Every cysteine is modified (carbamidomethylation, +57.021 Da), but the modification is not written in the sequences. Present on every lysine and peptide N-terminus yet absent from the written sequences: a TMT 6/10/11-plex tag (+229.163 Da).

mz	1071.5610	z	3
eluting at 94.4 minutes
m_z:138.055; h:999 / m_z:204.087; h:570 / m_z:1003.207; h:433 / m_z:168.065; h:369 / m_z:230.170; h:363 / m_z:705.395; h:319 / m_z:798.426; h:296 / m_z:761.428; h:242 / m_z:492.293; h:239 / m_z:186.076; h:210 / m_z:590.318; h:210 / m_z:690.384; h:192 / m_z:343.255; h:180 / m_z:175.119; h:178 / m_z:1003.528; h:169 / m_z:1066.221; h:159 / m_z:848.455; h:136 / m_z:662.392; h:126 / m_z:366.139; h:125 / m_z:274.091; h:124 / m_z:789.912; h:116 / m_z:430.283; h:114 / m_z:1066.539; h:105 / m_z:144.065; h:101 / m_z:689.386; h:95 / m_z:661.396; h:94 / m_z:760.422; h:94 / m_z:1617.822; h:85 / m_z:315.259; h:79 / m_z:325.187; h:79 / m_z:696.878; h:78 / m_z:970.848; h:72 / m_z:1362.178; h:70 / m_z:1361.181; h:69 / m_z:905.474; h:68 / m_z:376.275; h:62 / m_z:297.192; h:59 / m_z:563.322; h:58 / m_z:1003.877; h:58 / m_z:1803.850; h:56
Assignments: y(1)+ (175.119), cleaved tag (230.170), y(4)+ (492.293), b(13)-NH3++ (696.878), b(13)++ (705.395), b(15)-NH3++ (789.912), b(15)++ (798.426), b(26)++ (1361.181), y(15)+ (1617.822)
First choice: RGSRPGAVGGAVDADVGEEGVQQALDFAVR
Posterior probability: 60%
Measured neutral mass: 3211.661 Da

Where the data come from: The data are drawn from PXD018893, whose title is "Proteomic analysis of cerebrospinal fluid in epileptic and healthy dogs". The biological source of the sample is Canis lupus familiaris. Conditions of this sample: material: cerebrospinal fluid. Digested with trypsin. The mass spectrometer used for acquisition was Q Exactive Plus.